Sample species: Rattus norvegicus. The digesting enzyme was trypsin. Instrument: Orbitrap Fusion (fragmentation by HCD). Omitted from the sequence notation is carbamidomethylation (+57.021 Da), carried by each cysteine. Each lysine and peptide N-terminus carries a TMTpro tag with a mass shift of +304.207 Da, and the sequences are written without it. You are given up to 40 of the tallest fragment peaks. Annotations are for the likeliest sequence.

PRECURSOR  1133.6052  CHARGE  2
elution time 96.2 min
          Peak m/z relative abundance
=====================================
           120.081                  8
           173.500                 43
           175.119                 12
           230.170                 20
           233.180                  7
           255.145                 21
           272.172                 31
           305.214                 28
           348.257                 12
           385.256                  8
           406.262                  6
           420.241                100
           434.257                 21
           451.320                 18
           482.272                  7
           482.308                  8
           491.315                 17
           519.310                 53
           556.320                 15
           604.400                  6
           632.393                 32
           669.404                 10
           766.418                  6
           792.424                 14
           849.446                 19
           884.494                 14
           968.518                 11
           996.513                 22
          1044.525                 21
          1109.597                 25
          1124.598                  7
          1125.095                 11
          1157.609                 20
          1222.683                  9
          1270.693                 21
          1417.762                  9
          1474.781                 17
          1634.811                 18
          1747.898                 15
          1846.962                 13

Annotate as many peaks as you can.
immonium F (120.081); y1 (175.119); y2-NH3 (255.145); y2 (272.172); cleaved tag (305.214); y3 (385.256); b1 (420.241); y4-NH3 (482.272); a2 (491.315); b2 (519.310); y5 (556.320); a3 (604.400); b3 (632.393); y6 (669.404); y7-NH3 (766.418); b4 (792.424); b5 (849.446); y8 (884.494); a6 (968.518); b6 (996.513); y9 (1044.525); b7 (1109.597); p-H2O++ (1124.598); p-NH3++ (1125.095); y10 (1157.609); b8 (1222.683); y11 (1270.693); y12 (1417.762); y13 (1474.781); y14 (1634.811); y15 (1747.898); y16 (1846.962)

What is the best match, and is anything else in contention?
DVLCGFLLCTNIGNIPR
How sure: 0.99
Not ruled out: none found

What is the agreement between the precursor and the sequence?
m/z calculated: 1133.6040. Resulting error: +1.1 ppm.

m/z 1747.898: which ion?
The signal at m/z 1747.898 is annotated y15: the last 15 residues (LCGFLLCTNIGNIPR), charge 1+.